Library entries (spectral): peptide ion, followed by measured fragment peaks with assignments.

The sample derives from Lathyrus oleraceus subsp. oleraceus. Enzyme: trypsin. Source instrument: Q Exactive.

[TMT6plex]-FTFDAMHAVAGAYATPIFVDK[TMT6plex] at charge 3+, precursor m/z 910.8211
moz 110.072 h 75 assignment imm H
moz 120.081 h 4 assignment imm F
moz 136.076 h 5 assignment imm Y
moz 171.113 h 2 assignment internal-AV
moz 173.149 h 2
moz 181.107 h 3 assignment internal-HA-CO
moz 183.149 h 10 assignment internal-PI-CO
moz 186.153 h 2
moz 207.113 h 1
moz 209.103 h 7 assignment internal-HA
moz 211.144 h 7 assignment internal-PI
moz 230.170 h 27 assignment whole tag
moz 235.111 h 3
moz 241.112 h 1
moz 248.181 h 2
moz 253.248 h 37
moz 255.252 h 29
moz 257.261 h 17
moz 259.268 h 11
moz 290.161 h 2
moz 308.171 h 2 assignment internal-HAV
moz 340.143 h 2 assignment internal-AMH
moz 349.244 h 2 assignment a1
moz 358.212 h 4 assignment internal-PIF
moz 376.275 h 36 assignment y1
moz 377.239 h 6 assignment b1
moz 406.211 h 2
moz 411.181 h 2 assignment internal-AMHA
moz 478.286 h 4 assignment b2
moz 488.306 h 1
moz 491.302 h 14 assignment y2
moz 518.266 h 2
moz 575.280 h 1
moz 590.371 h 10 assignment y3
moz 625.357 h 2 assignment b3
moz 737.439 h 18 assignment y4
moz 739.379 h 1
moz 740.382 h 46 assignment b4
moz 783.428 h 3 assignment a5
moz 810.419 h 2
moz 811.419 h 64 assignment b5
moz 850.526 h 3 assignment y5
moz 914.464 h 11 assignment a6
moz 924.450 h 1 assignment b6-H2O
moz 941.455 h 2
moz 942.459 h 100 assignment b6
moz 947.576 h 20 assignment y6
moz 1048.629 h 3 assignment y7
moz 1051.526 h 19 assignment a7
moz 1061.508 h 2 assignment b7-H2O
moz 1079.515 h 79 assignment b7
moz 1119.660 h 1 assignment y8
moz 1122.560 h 4 assignment a8
moz 1132.541 h 2 assignment b8-H2O
moz 1150.557 h 65 assignment b8
moz 1221.627 h 4 assignment a9
moz 1249.629 h 13 assignment b9
moz 1282.725 h 1 assignment y9
moz 1320.662 h 7 assignment b10
moz 1331.766 h 2
moz 1377.682 h 10 assignment b11
moz 1449.730 h 2
moz 1559.879 h 4
moz 2646.838 h 1
ID confidence: secure, 99%